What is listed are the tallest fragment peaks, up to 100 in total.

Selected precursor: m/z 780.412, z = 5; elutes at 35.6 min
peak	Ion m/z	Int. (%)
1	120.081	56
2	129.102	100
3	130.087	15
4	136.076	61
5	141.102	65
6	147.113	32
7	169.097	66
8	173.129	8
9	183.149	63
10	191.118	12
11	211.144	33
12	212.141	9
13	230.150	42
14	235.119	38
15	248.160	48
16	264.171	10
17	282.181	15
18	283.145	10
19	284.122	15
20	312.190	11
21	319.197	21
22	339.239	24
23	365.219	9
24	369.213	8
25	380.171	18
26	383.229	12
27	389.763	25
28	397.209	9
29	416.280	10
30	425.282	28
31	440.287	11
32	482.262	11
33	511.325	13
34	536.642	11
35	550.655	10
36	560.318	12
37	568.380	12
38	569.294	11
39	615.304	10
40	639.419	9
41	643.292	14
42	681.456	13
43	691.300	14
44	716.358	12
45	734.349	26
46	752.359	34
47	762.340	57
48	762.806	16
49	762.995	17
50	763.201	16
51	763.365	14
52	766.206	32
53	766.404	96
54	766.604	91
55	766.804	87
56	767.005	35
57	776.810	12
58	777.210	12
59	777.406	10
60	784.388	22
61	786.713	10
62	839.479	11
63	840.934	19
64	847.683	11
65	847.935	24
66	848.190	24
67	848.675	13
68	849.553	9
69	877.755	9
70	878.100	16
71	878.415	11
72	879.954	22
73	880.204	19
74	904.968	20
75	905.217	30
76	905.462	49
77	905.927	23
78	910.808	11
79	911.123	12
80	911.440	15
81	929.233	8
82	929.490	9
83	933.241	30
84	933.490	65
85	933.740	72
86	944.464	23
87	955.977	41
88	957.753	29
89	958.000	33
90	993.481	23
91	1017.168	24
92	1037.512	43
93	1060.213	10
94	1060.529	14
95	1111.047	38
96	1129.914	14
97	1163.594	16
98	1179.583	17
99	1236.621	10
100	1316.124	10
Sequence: APLTKPLKAFTVC[+57.0215]LHFYTELSSTRGYSIFSYATK 99%
PTMs: carbamidomethylation on C13
Chemical formula: C182H277N43O50S
Calculated mass: 3897.0175 Da
Bonds covered: 22 of 33
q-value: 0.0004
Protein: C-reactive protein (CRP, P02741)
Residues: 42-75
Observed mass: 3897.024 Da
Order taken from the database: P6-K8, T11-V12, C13-L14, S21-I28
Assigned peaks: immonium F (120.08), y1-H2O (129.10), y1-NH3 (130.09), immonium Y (136.08), a2 (141.10), y1 (147.11), b2 (169.10), y2-H2O (230.15), y2 (248.16), b3-H2O (264.17), b3 (282.18), int. PLT (312.19), y3 (319.20), int. KPL (339.24), b4-H2O (365.22), b4 (383.23), b8-H2O²⁺ (416.28), b8²⁺ (425.28), int. PLTK (440.29), y4 (482.26), b5 (511.33), y5 (569.29), y6 (716.36), y33⁵⁺ (766.21), y33⁵⁺ 13C (766.40), y33⁵⁺ 13C2 (766.60), y33⁵⁺ 13C3 (766.80), precursor-H2O⁵⁺ (776.81), y14²⁺ (784.39), y20³⁺ (786.71), b15²⁺ (839.48), y15²⁺ (840.93), b8 (849.55), y22³⁺ (877.76), y16²⁺ (905.46), y24³⁺ (944.46), y17²⁺ (955.98), y25³⁺ (993.48), y26³⁺ (1017.17), y18²⁺ (1037.51), y19²⁺ (1111.05), y29³⁺ (1129.91), y20²⁺ (1179.58), y22²⁺ (1316.12)

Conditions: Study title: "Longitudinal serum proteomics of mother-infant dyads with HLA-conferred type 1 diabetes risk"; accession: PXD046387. Species sampled: Homo sapiens. Recorded for this sample: material: serum; clinical group: HLA-conferred type 1 diabetes risk; time: time of delivery. Proteins were proteolysed with trypsin. The instrument was Q Exactive HF, and the fragmentation method was HCD.